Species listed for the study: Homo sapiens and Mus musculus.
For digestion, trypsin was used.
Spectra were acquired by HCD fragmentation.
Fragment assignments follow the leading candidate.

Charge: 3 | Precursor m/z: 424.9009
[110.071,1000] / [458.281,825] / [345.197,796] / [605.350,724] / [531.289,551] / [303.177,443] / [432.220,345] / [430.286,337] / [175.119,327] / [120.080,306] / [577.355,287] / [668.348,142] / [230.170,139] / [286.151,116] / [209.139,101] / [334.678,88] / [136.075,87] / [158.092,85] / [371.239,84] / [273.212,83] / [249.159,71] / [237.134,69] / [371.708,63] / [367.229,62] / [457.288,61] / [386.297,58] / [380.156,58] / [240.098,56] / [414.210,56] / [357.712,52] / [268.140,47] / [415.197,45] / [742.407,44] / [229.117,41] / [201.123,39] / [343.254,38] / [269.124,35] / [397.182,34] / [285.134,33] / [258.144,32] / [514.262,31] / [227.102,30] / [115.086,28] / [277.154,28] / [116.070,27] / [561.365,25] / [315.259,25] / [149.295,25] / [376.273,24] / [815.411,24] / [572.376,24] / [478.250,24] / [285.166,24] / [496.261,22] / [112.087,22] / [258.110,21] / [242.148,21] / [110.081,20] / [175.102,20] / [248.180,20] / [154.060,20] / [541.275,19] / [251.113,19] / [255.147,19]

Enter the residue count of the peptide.
Residue count: 8.

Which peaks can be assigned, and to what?
175.119 [y(1) +R]; 303.177 [y(2) +Q]; 432.220 [y(3) +E]; 531.289 [y(4) +V]; 668.348 [y(5) +H]; 334.678 [y(5)^2]; 815.411 [y(6) +F]; 345.197 [b(1) +[TMT6plex]-D]; 458.281 [b(2) +L]; 605.350 [b(3) +F]; 742.407 [b(4) +H]; 371.708 [b(4)^2]; 158.092 [y(1)-NH3]; 285.166 [y(2)-H2O]; 286.151 [y(2)-NH3]; 414.210 [y(3)-H2O]; 415.197 [y(3)-NH3]; 514.262 [y(4)-NH3]; 541.275 [b(7)-NH3^2]; 430.286 [a(2)]; 577.355 [a(3)]; 201.123 [internal-VE-CO]; 209.139 [internal-HV-CO]; 229.117 [internal-VE]; 237.134 [internal-HV]; 240.098 [internal-EQ-H2O]; 258.110 [internal-EQ]; 285.134 [internal-FH]; 110.071 [immonium H]; 112.087 [immonium R-NH3]; 120.080 [immonium F]; 230.170 [intact tag]

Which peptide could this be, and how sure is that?
[TMT6plex]-DLFHVEQR
Estimated probability: 99%
Not ruled out: -

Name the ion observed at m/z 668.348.
That peak, m/z 668.348, is y(5): the last 5 residues (HVEQR), charge 1+.

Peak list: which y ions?
y1, y2, y3, y4, y5 and y6.

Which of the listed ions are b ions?
b1, b2, b3 and b4.